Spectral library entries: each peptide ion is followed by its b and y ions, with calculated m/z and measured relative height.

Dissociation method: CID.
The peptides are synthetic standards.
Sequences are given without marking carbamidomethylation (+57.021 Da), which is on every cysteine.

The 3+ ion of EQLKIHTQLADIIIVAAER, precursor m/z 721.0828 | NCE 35
250.1474:0.01 (b4++)
258.1085:0.06 (b2)
273.1557:0.01 (y5++)
304.1616:0.08 (y2)
371.1925:0.05 (b3)
375.1987:0.32 (y3)
375.2189:0.32 (b6++)
386.2398:0.03 (y7++)
446.2358:0.40 (y4)
489.7720:0.06 (b8++)
499.2875:0.06 (b4)
500.2953:0.03 (y9++)
545.3042:0.89 (y5)
546.3140:0.46 (b9++)
581.8326:0.05 (b10++)
592.3559:0.06 (y11++)
612.3715:0.06 (b5)
639.3461:0.48 (b11++)
656.3852:0.11 (y12++)
658.3882:1.00 (y6)
695.8881:0.34 (b12++)
706.9090:0.43 (y13++)
749.4304:0.08 (b6)
752.4301:0.47 (b13++)
771.4723:0.94 (y7)
775.4385:0.12 (y14++)
808.9722:0.24 (b14++)
831.9805:0.20 (y15++)
850.4781:0.12 (b7)
858.5063:0.30 (b15++)
884.5564:0.36 (y8)
894.0249:0.34 (b16++)
929.5435:0.16 (b17++)
952.5700:0.16 (y17++)
978.5367:0.03 (b8)
999.5833:0.47 (y9)
1016.5993:0.08 (y18++)
1070.6205:0.24 (y10)
1091.6207:0.02 (b9)
1162.6578:0.02 (b10)
1183.7045:0.08 (y11)
1277.6848:0.01 (b11)
1311.7631:0.01 (y12)
1390.7689:0.01 (b12)
1412.8108:0.01 (y13)
1503.8529:0.01 (b13)
1616.9370:0.01 (b14)
1662.9537:0.01 (y15)

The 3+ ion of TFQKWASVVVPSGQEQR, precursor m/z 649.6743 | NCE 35
249.1234:0.01 (b2)
253.1421:0.01 (b4++)
303.1775:0.01 (y2)
309.1537:0.01 (y5++)
346.1818:0.02 (b5++)
377.1819:0.01 (b3)
401.1961:0.44 (y7++)
425.2163:0.01 (b7++)
432.2201:0.01 (y3)
450.7303:0.12 (y8++)
474.7505:0.07 (b8++)
500.2645:0.04 (y9++)
505.2769:0.04 (b4)
524.2847:0.26 (b9++)
560.2787:0.08 (y4)
573.8190:0.59 (b10++)
593.3148:0.02 (y11++)
617.3002:0.06 (y5)
622.3453:0.12 (b11++)
628.8333:0.06 (y12++)
665.8613:0.02 (b12++)
691.3562:0.02 (b5)
694.3721:0.03 (b13++)
704.3322:0.04 (y6)
758.4014:0.01 (b14++)
762.3933:0.03 (b6)
801.3849:1.00 (y7)
822.9227:0.02 (b15++)
849.4254:0.03 (b7)
849.9497:0.03 (y15++)
886.9520:0.03 (b16++)
900.4534:0.08 (y8)
923.4839:0.01 (y16++)
948.4938:0.04 (b8)
999.5218:0.03 (y9)
1047.5621:0.11 (b9)
1098.5902:0.01 (y10)
1146.6306:0.15 (b10)
1243.6833:0.01 (b11)
1256.6593:0.01 (y12)
1330.7155:0.01 (b12)
1387.7368:0.01 (b13)

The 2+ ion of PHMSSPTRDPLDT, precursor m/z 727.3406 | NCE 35
235.0925:0.16 (y2)
235.1190:0.16 (b2)
319.1418:0.01 (b6++)
348.1765:0.01 (y3)
366.1594:0.05 (b3)
409.2061:0.01 (y7++)
445.2293:0.10 (y4)
453.1915:0.03 (b4)
501.2485:0.01 (y9++)
505.2296:0.04 (b9++)
540.2235:0.06 (b5)
553.7560:0.03 (b10++)
560.2562:0.03 (y5)
610.2848:0.25 (y11++)
610.2980:0.25 (b11++)
637.2762:0.06 (b6)
667.8115:1.00 (b12++)
678.8143:0.22 (y12++)
716.3574:0.02 (y6)
738.3239:0.01 (b7)
817.4050:0.01 (y7)
894.4250:0.11 (b8)
914.4578:0.19 (y8)
1001.4898:0.10 (y9)
1009.4520:0.27 (b9)
1088.5219:0.18 (y10)
1106.5048:0.01 (b10)
1219.5624:0.26 (y11)
1219.5889:0.26 (b11)
1334.6157:0.01 (b12)
1356.6212:0.01 (y12)

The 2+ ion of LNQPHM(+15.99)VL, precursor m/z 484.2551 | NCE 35
132.1019:0.01 (y1)
228.1343:0.39 (b2)
231.1703:0.04 (y2)
258.1360:0.01 (y4++)
295.6559:0.01 (b5++)
306.6623:0.01 (y5++)
356.1928:0.31 (b3)
369.1736:0.04 (b6++)
370.6916:0.07 (y6++)
378.2057:0.11 (y3)
418.7078:0.61 (b7++)
427.7131:0.21 (y7++)
453.2456:0.09 (b4)
515.2646:0.15 (y4)
590.3045:0.07 (b5)
612.3174:1.00 (y5)
737.3399:0.08 (b6)
740.3760:0.53 (y6)
836.4083:0.08 (b7)
854.4189:0.09 (y7)

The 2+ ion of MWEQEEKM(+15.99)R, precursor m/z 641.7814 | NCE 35
290.1496:0.68 (y4++)
318.1271:0.64 (b2)
322.1544:0.13 (y2)
418.7002:0.08 (y6++)
447.1697:0.29 (b3)
450.2493:0.40 (y3)
481.2078:0.01 (b7++)
483.2215:0.36 (y7++)
554.7255:0.01 (b8++)
575.2283:0.10 (b4)
576.2611:0.55 (y8++)
579.2919:0.44 (y4)
704.2708:0.17 (b5)
708.3345:0.45 (y5)
833.3134:0.22 (b6)
836.3931:0.74 (y6)
961.4084:0.07 (b7)
965.4357:1.00 (y7)
1108.4438:0.07 (b8)
1151.5150:0.09 (y8)

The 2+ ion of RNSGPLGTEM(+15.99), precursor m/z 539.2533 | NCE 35
166.0532:0.47 (y1)
271.1513:0.05 (b2)
295.0958:0.15 (y2)
313.1745:0.09 (b6++)
358.1833:0.06 (b3)
392.2090:0.07 (b8++)
396.1435:0.12 (y3)
415.2048:0.15 (b4)
453.1650:0.78 (y4)
456.7303:0.36 (b9++)
512.2576:0.13 (b5)
566.2490:0.02 (y5)
625.3416:1.00 (b6)
663.3018:0.11 (y6)
682.3631:0.25 (b7)
720.3232:0.07 (y7)
783.4108:0.34 (b8)
807.3553:0.05 (y8)
912.4534:0.99 (b9)
921.3982:0.01 (y9)